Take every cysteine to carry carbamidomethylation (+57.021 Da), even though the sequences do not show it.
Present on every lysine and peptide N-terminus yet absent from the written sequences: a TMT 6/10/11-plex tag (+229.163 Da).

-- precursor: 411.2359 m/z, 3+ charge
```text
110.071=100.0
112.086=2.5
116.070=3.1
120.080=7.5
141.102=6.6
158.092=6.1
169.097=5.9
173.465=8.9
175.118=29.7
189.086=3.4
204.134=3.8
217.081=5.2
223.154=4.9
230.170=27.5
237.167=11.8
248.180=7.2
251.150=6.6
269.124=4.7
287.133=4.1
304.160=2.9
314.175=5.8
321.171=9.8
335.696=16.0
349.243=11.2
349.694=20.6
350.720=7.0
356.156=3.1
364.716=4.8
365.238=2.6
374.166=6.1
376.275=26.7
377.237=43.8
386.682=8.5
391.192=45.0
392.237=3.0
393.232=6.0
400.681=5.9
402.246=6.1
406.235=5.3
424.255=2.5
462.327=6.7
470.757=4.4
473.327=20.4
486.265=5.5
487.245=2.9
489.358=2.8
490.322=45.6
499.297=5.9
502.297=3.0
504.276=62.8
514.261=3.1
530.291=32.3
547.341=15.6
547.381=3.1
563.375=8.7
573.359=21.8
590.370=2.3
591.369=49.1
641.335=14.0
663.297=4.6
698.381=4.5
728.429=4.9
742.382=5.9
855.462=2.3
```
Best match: FLTHLSER
How sure: probable
Next best: FITHLSER, unlikely
Leucine and isoleucine cannot be told apart here.
PTMs: only the fixed ones | Elemental formula: C53[13C]4H91N14[15N]O15 | Monoisotopic mass: 1230.6924 Da | Error: -5.3 ppm | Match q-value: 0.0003 | Residues the ladder does not order: none
Assignments for the first candidate: 110.071 H immonium | 112.086 R-NH3 immonium | 120.080 F immonium | 158.092 y1-NH3 | 175.118 y1 | 189.086 int SE-CO | 217.081 int SE | 223.154 int HL-CO | 230.170 whole tag | 251.150 int HL | 287.133 y2-NH3 | 304.160 y2 | 321.171 y5^2+ | 349.243 a1 | 364.716 b4^2+ | 374.166 y3-NH3 | 377.237 b1 | 391.192 y3 | 462.327 a2 | 486.265 y4-H2O | 487.245 y4-NH3 | 490.322 b2 | 504.276 y4 | 563.375 a3 | 573.359 b3-H2O | 591.369 b3 | 641.335 y5 | 728.429 b4 | 742.382 y6 | 855.462 y7

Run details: The biological material was derived from Thermochaetoides thermophila. Sample details: strain: CGMCC 3.17990; material: mycelium; medium: CCM medium; time: 3 days growth; temperature: 30, 50 and 55 °C mixed in one TMT set; fraction: 17. Protease: trypsin. Spectra from Q Exactive Plus, fragmentation method HCD.